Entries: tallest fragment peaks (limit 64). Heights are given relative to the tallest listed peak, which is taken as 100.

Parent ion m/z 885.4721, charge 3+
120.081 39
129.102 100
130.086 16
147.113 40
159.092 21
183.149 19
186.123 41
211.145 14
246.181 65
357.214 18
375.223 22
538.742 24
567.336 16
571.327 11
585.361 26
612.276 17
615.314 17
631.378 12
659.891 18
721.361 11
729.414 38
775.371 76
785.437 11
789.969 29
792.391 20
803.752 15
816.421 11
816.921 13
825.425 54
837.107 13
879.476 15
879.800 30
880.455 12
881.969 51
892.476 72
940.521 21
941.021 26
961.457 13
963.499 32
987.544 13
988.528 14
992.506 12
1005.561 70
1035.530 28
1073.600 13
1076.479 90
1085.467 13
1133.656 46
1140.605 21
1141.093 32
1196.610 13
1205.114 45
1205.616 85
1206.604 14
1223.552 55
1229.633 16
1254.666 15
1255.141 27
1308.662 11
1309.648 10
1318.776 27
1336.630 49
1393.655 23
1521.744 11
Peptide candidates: {"GGIREFDWDFIGKKIYGSPIEVK": 0.99}
Modified residues: none
Calculated mass: 2653.3904 Da
Precursor mass error: +1.5 ppm
Cleavages seen: 14 of 22
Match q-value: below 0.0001
Taxon: Akkermansia muciniphila
Precursor neutral mass: 2653.394 Da
Assigned peaks: 147.113 (y1); 246.181 (y2); 375.223 (y3); 585.361 (y5); 729.414 (y7); 892.476 (y8); 1005.561 (y9); 1133.656 (y10); 567.336 (y10++); 631.378 (y11++); 1318.776 (y12); 659.891 (y12++); 789.969 (y14++); 940.521 (y16++); 775.371 (b7); 961.457 (b8); 1076.479 (b9); 538.742 (b9++); 1223.552 (b10); 612.276 (b10++); 1336.630 (b11); 1393.655 (b12); 1521.744 (b13); 825.425 (b14++); 881.969 (b15++); 963.499 (b16++); 1035.530 (b18++); 1140.605 (b20++); 1205.114 (b21++); 129.102 (y1-H2O); 130.086 (y1-NH3); 357.214 (y3-H2O); 987.544 (y9-H2O); 988.528 (y9-NH3); 1205.616 (y20-NH3++); 816.421 (b14-H2O++); 816.921 (b14-NH3++); 1196.610 (b21-NH3++); 879.476 (parent-H2O+++); 879.800 (parent-NH3+++); 183.149 (int PI-CO); 186.123 (int GK); 211.145 (int PI); 120.081 (imm. F); 159.092 (imm. W); 941.021 (y16++ M+1)

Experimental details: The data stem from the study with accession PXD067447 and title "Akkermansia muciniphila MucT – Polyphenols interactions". The sample was obtained from Akkermansia muciniphila ATCC BAA-835. Recorded for this sample: strain: MucT (ATCC BAA-835); material: cells; medium: basal medium; treatment: vehicle control; time: 21 h. Peptides were generated by digestion with trypsin. MS2 spectra: HCD, acquired on Orbitrap Exploris 480.